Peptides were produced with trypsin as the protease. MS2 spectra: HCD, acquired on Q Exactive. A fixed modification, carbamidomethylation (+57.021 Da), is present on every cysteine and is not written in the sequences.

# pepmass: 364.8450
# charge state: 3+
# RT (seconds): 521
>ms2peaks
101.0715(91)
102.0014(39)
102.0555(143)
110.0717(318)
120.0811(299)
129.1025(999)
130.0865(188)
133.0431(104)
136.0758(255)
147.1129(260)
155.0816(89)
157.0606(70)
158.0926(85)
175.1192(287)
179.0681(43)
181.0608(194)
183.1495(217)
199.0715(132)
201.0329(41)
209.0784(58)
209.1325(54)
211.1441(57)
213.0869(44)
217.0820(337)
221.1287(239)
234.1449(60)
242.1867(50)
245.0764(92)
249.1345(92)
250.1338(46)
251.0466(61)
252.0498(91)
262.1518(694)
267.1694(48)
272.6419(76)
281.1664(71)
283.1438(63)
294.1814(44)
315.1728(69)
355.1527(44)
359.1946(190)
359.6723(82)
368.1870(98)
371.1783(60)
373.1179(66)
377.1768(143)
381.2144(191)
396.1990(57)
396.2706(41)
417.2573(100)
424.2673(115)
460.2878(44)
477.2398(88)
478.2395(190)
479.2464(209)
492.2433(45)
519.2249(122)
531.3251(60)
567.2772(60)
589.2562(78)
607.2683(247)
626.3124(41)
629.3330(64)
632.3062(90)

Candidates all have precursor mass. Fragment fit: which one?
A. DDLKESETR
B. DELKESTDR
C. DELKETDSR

DELKETDSR, labeled C. Tally of matched b and y ions: 2 for A, 4 for B and 6 for C.

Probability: 0.99
Matched peaks: y2 262.1518 | a2 217.0820 | y1 175.1192 | y5 607.2683 | internal KET 359.1946 | y3 377.1768 | immonium E 102.0555 | y6²⁺ 368.1870 | b2 245.0764 | y1-NH3 158.0926 | y6-NH3²⁺ 359.6723 | y5-H2O 589.2562